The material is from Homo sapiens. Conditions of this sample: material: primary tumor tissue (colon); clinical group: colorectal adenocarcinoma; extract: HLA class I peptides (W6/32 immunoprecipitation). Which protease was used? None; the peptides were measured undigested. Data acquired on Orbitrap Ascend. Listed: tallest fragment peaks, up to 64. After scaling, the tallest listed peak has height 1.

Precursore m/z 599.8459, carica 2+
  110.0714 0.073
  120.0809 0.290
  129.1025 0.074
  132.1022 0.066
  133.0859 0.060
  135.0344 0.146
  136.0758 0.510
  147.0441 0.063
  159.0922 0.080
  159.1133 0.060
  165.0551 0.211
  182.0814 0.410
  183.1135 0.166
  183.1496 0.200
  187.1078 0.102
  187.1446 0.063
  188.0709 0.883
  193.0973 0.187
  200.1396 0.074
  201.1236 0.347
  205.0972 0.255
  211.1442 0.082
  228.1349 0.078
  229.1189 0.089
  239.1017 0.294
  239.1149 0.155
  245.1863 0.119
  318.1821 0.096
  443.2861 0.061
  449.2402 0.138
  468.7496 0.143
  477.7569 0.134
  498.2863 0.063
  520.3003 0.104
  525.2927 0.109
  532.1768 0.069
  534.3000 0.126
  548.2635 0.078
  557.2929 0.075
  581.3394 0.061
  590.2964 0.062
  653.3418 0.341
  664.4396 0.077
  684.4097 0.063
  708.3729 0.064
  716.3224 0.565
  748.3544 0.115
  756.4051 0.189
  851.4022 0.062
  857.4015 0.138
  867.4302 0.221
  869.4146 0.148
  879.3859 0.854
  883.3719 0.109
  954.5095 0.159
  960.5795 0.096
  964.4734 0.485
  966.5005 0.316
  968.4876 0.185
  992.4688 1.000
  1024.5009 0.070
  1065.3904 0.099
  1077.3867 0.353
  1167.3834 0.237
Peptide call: THFKELPTLL
How sure: good
Mods: none
Theoretical neutral mass: 1197.6758 Da
Cleavages seen: 4 of 9
Protein match: B-cell scaffold protein with ankyrin repeats (BANK1, Q8NDB2)
Neutral mass: 1197.677 Da
Annotated peaks: 120.0809 immonium F, 756.4051 b6, 954.5095 b8, 239.1149 b2, 468.7496 b8-H2O(2+), 477.7569 b8(2+), 534.3000 b9(2+), 245.1863 y2, 525.2927 b9-H2O(2+), 960.5795 y8, 110.0714 immonium H, 132.1022 y1, 443.2861 y4